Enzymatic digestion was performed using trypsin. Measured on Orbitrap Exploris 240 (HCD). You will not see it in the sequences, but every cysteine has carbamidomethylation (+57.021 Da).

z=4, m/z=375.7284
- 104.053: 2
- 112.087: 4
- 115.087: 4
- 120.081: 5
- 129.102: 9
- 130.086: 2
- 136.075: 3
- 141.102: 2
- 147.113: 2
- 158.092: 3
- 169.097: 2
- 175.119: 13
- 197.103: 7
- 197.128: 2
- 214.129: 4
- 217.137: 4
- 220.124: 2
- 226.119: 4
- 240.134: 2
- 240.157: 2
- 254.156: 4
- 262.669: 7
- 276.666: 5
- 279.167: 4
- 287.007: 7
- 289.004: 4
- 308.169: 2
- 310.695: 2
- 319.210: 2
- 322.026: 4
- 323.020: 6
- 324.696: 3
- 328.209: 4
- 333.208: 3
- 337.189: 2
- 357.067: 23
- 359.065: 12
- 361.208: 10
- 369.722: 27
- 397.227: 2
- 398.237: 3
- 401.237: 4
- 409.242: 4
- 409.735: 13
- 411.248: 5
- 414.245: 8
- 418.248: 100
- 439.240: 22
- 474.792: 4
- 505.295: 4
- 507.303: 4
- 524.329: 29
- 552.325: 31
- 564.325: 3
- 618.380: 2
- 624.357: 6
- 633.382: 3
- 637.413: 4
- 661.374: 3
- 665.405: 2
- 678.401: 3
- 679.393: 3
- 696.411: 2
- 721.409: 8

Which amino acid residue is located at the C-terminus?
R, arginine.

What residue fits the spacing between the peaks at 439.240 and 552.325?
Observed difference: 113.085. Matching residue: leucine or isoleucine (L/I). Residue mass: 113.084.

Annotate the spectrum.
175.119	y1
414.245	y4
369.722	y7++
418.248	y8++
279.167	y8+++
474.792	y9++
214.129	b2
439.240	b4
220.124	b4++
552.325	b5
276.666	b5++
665.405	b6
333.208	b6++
158.092	y1-NH3
624.357	y6-NH3
721.409	y7-NH3
361.208	y7-NH3++
409.735	y8-NH3++
197.103	b2-NH3
324.696	b6-NH3++
411.248	a4
524.329	a5
637.413	a6
141.102	PA-CO internal
169.097	PA internal
226.119	PQ internal
240.134	PAA internal
564.325	PARPAA internal
112.087	Imm-R-NH3

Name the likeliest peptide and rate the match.
GRPQLLPPARPAAR, 99%